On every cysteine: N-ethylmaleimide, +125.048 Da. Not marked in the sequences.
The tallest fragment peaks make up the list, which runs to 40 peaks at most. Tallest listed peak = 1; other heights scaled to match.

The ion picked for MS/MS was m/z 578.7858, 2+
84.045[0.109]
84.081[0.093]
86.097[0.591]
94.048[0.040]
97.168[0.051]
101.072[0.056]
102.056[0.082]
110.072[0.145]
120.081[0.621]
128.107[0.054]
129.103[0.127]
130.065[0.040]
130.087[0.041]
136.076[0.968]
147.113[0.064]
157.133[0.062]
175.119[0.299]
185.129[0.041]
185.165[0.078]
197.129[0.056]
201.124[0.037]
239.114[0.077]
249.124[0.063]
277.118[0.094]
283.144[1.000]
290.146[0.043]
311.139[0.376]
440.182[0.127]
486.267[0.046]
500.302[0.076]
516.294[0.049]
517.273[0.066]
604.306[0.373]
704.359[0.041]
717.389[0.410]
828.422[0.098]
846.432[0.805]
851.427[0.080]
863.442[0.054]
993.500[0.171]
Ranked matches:
- YFELSNLDR, 0.99
Modifications: none
Backbone bonds with an ion: 7 of 8
Order taken from the database: N6-L7
Fragment annotation: 175.12 -> y1 +R, 290.15 -> y2 +D, 517.27 -> y4 +NL, 604.31 -> y5 +S, 717.39 -> y6 +L, 846.43 -> y7 +E, 993.50 -> y8 +F, 311.14 -> b2 +YF, 440.18 -> b3 +E, 828.42 -> y7-H2O, 283.14 -> a2, 201.12 -> int(LS), 249.12 -> int(FE-CO), 277.12 -> int(FE), 84.05 -> E-H2O immonium, 86.10 -> L/I immonium, 102.06 -> E immonium, 120.08 -> F immonium, 136.08 -> Y immonium

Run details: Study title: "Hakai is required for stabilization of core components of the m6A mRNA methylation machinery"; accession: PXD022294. The material is from Drosophila melanogaster. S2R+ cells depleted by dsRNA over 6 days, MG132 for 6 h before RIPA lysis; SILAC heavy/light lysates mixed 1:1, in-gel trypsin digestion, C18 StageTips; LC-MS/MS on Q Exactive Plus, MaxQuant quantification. Sample details: strain: S2R+; material: cells; genotype: control knockdown (lacZ dsRNA). The sample was digested using trypsin. Instrument = Q Exactive Plus; fragmentation = HCD.